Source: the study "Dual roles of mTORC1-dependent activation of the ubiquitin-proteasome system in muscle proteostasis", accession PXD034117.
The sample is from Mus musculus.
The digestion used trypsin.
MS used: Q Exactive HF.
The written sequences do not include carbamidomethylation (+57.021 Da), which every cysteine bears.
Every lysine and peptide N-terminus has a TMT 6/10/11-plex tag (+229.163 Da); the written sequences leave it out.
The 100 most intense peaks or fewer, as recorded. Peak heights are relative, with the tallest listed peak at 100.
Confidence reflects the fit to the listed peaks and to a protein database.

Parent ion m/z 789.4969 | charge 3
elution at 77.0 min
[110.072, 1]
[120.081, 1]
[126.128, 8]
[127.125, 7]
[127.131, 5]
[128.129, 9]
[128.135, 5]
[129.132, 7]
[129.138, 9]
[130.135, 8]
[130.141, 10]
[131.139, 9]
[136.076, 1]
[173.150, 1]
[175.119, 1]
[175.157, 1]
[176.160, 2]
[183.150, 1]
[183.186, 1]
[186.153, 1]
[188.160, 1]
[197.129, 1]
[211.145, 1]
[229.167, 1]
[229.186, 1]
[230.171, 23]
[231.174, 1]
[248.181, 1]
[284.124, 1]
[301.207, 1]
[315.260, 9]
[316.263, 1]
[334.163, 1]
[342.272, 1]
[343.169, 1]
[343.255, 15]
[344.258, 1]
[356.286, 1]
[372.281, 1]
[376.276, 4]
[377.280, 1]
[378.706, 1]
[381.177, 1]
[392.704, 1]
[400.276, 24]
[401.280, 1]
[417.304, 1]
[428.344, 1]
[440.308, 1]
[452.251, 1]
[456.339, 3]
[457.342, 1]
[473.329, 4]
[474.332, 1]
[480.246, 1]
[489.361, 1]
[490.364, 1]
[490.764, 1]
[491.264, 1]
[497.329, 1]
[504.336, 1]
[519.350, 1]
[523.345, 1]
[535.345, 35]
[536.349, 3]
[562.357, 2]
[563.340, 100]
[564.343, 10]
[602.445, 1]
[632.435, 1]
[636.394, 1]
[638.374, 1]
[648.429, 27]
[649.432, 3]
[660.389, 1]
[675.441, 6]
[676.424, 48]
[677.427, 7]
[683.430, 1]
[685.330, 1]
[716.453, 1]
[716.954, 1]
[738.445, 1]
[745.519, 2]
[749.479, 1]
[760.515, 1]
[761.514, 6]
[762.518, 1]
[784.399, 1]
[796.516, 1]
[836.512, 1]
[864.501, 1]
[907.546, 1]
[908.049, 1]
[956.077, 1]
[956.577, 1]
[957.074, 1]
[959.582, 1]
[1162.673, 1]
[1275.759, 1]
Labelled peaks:
- y1, 376.276
- y2, 473.329
- y3, 636.394
- y4, 749.479
- y5, 864.501
- y8²⁺, 716.453
- y12²⁺, 907.546
- y13²⁺, 956.077
- b1, 343.255
- b2, 456.339
- b6, 836.512
- b4-H2O, 632.435
- a1, 315.260
- a2, 428.344
- imm. Y, 136.076
- whole tag, 230.171
- reporter ion, 126.128
- reporter ion, 127.125
- reporter ion, 127.131
- reporter ion, 128.129
- reporter ion, 128.135
- reporter ion, 129.132
- reporter ion, 129.138
- reporter ion, 130.135
- reporter ion, 130.141
- reporter ion, 131.139
- whole tag isotope, 231.174
- a1 isotope, 316.263
- b1 isotope, 344.258
- y1 isotope, 377.280
- b2 isotope, 457.342
- y2 isotope, 474.332
- y8²⁺ isotope, 716.954
- y12²⁺ isotope, 908.049
- y13²⁺ isotope, 956.577
- y13²⁺ 2nd isotope, 957.074
Proposed peptide: ILPPGEVPLKDLYPK - fairly confident
Calculated mass: 2365.4593 Da; Mass error: +4.0 ppm; Cleavages seen: 10 of 14; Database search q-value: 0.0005; Protein match: von Willebrand factor A domain-containing protein 8 (Vwa8, Q8CC88); Species: Mus musculus; Measured neutral mass: 2365.469 Da; Order taken from the database: P4-E6, P8-K10